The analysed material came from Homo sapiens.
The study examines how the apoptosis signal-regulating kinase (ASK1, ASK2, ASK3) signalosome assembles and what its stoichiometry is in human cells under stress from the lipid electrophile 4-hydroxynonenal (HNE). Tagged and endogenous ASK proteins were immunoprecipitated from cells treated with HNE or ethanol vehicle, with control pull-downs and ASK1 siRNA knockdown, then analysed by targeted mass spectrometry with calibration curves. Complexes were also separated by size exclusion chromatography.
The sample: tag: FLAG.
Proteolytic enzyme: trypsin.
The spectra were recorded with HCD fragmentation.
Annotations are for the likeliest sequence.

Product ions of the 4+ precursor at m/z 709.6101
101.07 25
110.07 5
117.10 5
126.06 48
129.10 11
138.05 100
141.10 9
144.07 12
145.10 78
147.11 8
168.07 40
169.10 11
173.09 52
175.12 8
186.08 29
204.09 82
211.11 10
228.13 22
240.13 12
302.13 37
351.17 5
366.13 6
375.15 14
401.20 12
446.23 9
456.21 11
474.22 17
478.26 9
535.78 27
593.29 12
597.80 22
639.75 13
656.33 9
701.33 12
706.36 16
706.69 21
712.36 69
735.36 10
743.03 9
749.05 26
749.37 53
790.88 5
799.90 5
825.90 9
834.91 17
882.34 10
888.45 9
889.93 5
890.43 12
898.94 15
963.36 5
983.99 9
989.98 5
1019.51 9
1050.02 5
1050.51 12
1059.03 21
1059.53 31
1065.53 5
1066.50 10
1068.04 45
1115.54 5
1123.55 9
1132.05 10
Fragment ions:
y1: 175.12
y7 2+: 478.26
y8 2+: 535.78
y9 2+: 593.29
y12 2+: 735.36
y14 2+: 834.91
y15 2+: 898.94
y17 2+: 983.99
y17 3+: 656.33
y18 2+: 1019.51
y19 2+: 1068.04
y19 3+: 712.36
y24 3+: 888.45
b2: 173.09
b4: 375.15
b5: 474.22
y13-NH3 2+: 790.88
y14-H2O 2+: 825.90
y15-H2O 2+: 889.93
y15-NH3 2+: 890.43
y19-H2O 2+: 1059.03
y19-NH3 2+: 1059.53
y20-NH3 2+: 1123.55
b5-H2O: 456.21
a2: 145.10
a5: 446.23
int(PA-CO): 141.10
int(PA): 169.10
int(VQ): 228.13
int(PAA): 240.13
int(SDV): 302.13
int(SDVV): 401.20
immonium Q: 101.07
Leading candidate: TASDVVQPAAVQAQGQVN[Deamidated]DENRRPQR
Confidence in the match: probable
Mods: deamidation on N18 | Error: +3.3 ppm | Protein's organism: Homo sapiens | Measured neutral mass: 2834.411 Da | Order not shown by the fragments: T1-A2, S3-D4, V6-Q7, A10-V11, A13-Q14, G15-V17, E20-Q25